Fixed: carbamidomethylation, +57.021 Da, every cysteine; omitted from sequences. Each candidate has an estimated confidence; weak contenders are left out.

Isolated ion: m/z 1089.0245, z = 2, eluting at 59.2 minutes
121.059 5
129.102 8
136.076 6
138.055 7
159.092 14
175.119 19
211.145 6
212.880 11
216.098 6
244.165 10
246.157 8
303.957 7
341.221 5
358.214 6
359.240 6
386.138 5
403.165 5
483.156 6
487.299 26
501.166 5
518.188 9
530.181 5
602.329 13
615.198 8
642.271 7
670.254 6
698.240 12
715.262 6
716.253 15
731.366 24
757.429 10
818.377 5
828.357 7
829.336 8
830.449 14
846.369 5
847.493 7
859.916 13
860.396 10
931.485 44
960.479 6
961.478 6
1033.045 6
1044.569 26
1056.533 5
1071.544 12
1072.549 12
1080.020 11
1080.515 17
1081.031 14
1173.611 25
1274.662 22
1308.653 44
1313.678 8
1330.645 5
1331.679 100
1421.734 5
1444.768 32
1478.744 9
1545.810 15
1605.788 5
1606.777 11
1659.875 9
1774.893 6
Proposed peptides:
1. WN[+0.9840]TDNTLGTEITVEDQLAR (high, 95%)
Modified residues: deamidation on N2 | Chemical formula: C92H145N25O36 | Error: +2.8 ppm | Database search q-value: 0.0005 | Precursor neutral mass: 2176.034 Da | Residues the ladder does not order: W1-T3, T12-V13
Peak assignments: 159.092 -> imm W | 175.119 -> y1 | 216.098 -> internal-NT | 246.157 -> y2 | 359.240 -> y3 | 386.138 -> b3-NH3 | 403.165 -> b3 | 487.299 -> y4 | 501.166 -> b4-NH3 | 518.188 -> b4 | 602.329 -> y5 | 615.198 -> b5-NH3 | 715.262 -> b6-H2O | 716.253 -> b6-NH3 | 731.366 -> y6 | 828.357 -> b7-H2O | 829.336 -> b7-NH3 | 846.369 -> b7 | 931.485 -> y8 | 1044.569 -> y9 | 1080.020 -> prec-H2O++ | 1080.515 -> prec-NH3++ | 1173.611 -> y10 | 1274.662 -> y11 | 1313.678 -> y12-H2O | 1331.679 -> y12 | 1444.768 -> y13 | 1545.810 -> y14 | 1659.875 -> y15 | 1774.893 -> y16

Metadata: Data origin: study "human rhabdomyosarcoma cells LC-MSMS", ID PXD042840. The sample was prepared from Homo sapiens. The sample: strain: RD cell line; EV-A71 strain H; material: cells; medium: DMEM with 2% FBS; treatment: EV-A71 infection + vehicle (PBS); dose: MOI 0.01; time: 24 h. The digest was prepared with trypsin. These are HCD spectra acquired on Q Exactive HF.